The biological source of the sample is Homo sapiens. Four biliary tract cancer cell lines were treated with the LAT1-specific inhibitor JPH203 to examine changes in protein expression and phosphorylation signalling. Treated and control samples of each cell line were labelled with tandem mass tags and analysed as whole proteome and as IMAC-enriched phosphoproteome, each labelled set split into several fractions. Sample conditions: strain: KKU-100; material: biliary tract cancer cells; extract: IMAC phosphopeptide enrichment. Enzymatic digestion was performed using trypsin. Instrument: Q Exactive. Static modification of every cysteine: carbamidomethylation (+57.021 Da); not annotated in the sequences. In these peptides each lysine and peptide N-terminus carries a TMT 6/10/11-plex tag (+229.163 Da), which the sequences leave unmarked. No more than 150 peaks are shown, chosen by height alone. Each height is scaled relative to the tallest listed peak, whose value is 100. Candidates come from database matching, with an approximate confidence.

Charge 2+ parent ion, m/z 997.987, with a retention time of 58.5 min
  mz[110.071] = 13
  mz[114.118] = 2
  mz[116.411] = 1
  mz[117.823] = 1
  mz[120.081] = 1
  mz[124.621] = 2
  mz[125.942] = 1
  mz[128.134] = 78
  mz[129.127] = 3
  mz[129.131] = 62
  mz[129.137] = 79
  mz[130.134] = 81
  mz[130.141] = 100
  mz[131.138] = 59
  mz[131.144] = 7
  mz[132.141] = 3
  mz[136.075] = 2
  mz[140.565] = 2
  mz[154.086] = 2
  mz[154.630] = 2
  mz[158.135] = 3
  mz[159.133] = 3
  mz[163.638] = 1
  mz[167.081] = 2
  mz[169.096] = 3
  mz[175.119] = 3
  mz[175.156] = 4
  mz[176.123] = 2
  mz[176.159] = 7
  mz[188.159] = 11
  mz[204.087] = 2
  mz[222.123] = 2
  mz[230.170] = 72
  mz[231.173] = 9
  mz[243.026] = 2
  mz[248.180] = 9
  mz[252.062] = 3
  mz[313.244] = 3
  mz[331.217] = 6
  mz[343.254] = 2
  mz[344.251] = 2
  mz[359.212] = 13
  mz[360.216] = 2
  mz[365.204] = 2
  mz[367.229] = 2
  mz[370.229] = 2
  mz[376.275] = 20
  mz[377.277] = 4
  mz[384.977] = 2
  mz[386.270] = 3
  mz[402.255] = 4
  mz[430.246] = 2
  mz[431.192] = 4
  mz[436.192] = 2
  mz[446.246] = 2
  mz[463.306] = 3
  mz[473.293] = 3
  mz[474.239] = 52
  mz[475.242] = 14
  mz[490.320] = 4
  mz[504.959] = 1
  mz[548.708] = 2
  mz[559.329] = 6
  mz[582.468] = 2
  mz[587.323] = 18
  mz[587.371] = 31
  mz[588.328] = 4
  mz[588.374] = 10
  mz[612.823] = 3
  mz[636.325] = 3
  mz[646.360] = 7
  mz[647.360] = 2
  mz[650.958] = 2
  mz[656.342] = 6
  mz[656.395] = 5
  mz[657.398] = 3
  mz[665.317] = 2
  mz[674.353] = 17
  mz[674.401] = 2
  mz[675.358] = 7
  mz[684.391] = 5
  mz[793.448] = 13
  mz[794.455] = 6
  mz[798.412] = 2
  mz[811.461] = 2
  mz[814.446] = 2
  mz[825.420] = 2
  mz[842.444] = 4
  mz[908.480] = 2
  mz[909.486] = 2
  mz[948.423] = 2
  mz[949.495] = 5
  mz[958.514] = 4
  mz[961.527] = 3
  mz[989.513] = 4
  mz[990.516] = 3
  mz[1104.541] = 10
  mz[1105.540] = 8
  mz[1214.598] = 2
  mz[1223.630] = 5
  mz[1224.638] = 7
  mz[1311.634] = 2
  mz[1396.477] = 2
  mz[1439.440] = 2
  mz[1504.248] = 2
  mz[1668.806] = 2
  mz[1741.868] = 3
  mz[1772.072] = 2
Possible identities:
- EDLSPAFDHS[+79.9663]PNK (0.99)
Modified residues: phosphorylation on S10; Elemental formula: C79[13C]8H134N19[15N]2O30P; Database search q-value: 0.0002; Source protein: Tyrosine-protein phosphatase non-receptor type 2 (PTPN2, P17706); Taxon: Homo sapiens; Measured neutral mass: 1993.959 Da
Annotated peaks: 376.275 y1, 490.320 y2, 587.371 y3, 359.212 b1, 474.239 b2, 587.323 b3, 674.353 b4, 842.444 b6, 989.513 b7, 1104.541 b8, 473.293 y2-17, 656.395 y4-98, 793.448 y5-98, 908.480 y6-98, 1223.630 y9-98, 656.342 b4-18, 331.217 a1, 446.246 a2, 559.329 a3, 646.360 a4, 814.446 a6, 169.096 internal PA, 431.192 internal PAFD, 110.071 H immonium, 120.081 F immonium, 230.170 tag ion, 128.134 reporter ion, 129.127 reporter ion, 129.131 reporter ion, 129.137 reporter ion, 130.134 reporter ion, 130.141 reporter ion, 131.138 reporter ion, 131.144 reporter ion, 132.141 reporter ion iso1, 231.173 tag ion iso1, 360.216 b1 iso1, 377.277 y1 iso1, 475.242 b2 iso1, 588.328 b3 iso1, 588.374 y3 iso1, 647.360 a4 iso1, 657.398 y4-98 iso1, 675.358 b4 iso1, 794.455 y5-98 iso1, 990.516 b7 iso1, 1105.540 b8 iso1